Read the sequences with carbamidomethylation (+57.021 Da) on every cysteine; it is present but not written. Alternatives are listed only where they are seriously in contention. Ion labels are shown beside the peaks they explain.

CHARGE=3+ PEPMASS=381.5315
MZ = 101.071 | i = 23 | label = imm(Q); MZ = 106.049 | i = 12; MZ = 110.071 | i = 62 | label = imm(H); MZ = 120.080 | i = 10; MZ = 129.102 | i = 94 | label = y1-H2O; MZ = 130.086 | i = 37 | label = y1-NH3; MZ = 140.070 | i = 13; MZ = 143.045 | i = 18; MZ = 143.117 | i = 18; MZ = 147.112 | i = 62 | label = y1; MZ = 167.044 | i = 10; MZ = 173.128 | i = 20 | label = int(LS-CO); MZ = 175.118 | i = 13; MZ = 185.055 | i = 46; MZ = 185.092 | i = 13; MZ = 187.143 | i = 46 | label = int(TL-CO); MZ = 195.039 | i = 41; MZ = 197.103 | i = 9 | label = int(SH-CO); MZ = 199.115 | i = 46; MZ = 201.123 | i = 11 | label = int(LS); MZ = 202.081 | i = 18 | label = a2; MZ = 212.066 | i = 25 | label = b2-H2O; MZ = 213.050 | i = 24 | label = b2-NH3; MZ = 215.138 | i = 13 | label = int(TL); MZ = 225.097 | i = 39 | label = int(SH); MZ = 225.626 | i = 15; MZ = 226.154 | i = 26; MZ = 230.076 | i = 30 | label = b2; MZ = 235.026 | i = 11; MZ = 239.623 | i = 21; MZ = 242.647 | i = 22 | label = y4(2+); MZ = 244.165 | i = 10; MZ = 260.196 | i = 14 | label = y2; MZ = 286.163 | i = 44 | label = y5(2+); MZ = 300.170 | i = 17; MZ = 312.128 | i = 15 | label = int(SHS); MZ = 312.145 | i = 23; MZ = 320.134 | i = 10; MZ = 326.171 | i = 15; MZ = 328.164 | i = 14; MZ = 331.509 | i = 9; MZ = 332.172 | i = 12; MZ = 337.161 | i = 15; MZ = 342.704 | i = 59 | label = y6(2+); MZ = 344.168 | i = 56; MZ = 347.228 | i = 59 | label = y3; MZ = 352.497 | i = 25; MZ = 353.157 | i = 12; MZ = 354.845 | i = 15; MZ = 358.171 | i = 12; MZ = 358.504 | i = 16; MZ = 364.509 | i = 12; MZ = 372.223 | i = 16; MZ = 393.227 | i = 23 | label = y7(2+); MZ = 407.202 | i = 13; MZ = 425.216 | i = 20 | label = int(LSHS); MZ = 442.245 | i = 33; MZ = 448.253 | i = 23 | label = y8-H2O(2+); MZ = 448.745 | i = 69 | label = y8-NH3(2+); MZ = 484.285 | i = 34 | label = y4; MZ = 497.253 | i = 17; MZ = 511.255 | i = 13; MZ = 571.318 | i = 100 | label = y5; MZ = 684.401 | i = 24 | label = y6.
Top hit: DNQTLSHSLK
How sure: confident, 99%
Elemental formula: C47H79N15O18
Theoretical neutral mass: 1141.5728 Da
Precursor error: -0.1 ppm
Share of listed intensity explained: 60%
Cleavages seen: 8 of 9
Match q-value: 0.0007
Protein: Vesicle transport protein USE1 (USE1, Q9NZ43)
Residues: 197-206
Organism: Homo sapiens
Neutral mass: 1141.573 Da

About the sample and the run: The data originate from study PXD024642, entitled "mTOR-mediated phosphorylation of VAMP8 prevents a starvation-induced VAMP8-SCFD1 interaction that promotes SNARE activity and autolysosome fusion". The sample comes from Homo sapiens. The study asks how mTORC1 regulates autophagosome-lysosome fusion through phosphorylation of the SNARE protein VAMP8. Tandem affinity purification of tagged VAMP8 from a stable human cell line followed by LC-MS/MS was used to identify VAMP8 interactors, leading to SCFD1. Only one run is deposited. The protease used was trypsin. How were the spectra acquired? On LTQ Orbitrap, using HCD.